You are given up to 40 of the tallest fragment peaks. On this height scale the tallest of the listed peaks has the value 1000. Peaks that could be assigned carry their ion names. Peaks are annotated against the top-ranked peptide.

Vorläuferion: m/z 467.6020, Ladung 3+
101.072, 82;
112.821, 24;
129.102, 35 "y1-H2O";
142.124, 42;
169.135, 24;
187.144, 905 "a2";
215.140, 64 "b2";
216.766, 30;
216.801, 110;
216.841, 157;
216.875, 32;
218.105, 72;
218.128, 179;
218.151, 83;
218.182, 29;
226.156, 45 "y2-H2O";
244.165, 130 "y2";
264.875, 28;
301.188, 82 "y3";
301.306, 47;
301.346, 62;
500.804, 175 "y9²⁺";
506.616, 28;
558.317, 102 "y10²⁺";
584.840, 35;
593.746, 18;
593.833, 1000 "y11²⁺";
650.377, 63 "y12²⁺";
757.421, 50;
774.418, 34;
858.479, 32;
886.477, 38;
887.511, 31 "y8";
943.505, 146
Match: TIADIIRTCLGPK, probability 99%
Modified residues: none | Precursor error: -1.1 ppm | Matched intensity: 66% | Bonds covered: 7 of 12 | Measured neutral mass: 1399.784 Da

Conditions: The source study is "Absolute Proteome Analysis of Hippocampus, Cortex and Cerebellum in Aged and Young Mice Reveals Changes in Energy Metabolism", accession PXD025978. Organism: Mus musculus. Recorded for this sample: strain: C57BL/10J; extract: SDS lysate, MED FASP LysC and trypsin digest. Protein digestion was performed with trypsin. Instrument and fragmentation method: Q Exactive HF, HCD.